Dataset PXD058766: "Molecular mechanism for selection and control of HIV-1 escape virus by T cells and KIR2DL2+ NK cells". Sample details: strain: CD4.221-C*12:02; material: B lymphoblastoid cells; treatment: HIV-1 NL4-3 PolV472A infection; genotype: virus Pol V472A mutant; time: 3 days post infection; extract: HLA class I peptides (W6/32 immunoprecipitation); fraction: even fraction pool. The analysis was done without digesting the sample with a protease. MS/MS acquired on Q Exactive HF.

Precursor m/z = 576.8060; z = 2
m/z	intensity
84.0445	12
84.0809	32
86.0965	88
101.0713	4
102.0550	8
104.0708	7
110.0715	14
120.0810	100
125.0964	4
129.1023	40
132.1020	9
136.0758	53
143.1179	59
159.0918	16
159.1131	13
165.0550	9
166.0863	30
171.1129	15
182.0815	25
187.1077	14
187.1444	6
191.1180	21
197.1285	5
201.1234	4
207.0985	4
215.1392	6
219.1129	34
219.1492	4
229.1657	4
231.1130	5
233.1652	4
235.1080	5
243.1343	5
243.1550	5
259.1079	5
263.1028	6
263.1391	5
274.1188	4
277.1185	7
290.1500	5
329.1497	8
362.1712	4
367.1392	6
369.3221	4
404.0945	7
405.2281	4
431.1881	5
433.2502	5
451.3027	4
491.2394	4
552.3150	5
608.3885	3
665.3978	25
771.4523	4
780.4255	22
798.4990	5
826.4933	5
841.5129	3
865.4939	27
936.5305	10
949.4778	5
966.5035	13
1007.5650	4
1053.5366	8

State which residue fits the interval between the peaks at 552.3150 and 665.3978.
The residue mass of leucine or isoleucine (L/I) is 113.0841, which matches the gap of 113.0828.

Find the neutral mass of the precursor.
1151.597 Da [(m/z − 1.00728) × 2].

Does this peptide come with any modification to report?
Negative.

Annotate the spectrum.
182.0815	y1 +Y
552.3150	y4 +RTL
665.3978	y5 +I
780.4255	y6 +D
966.5035	y7 +W
1053.5366	y8 +S
187.1077	b2 +VS
949.4778	y7-17
159.1131	a2
86.0965	L/I immonium
136.0758	Y immonium
159.0918	W immonium

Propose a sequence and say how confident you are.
{"VSWDIRTLY": 0.99}

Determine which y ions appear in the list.
y1, y4, y5, y6, y7 and y8.

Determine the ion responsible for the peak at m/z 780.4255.
The annotation at m/z 780.4255 is y6, which stands for the last 6 residues (DIRTLY), charge 1+.

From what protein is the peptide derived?
Dedicator of cytokinesis protein 10 (DOCK10, Q96BY6, Homo sapiens), residues 85 to 93.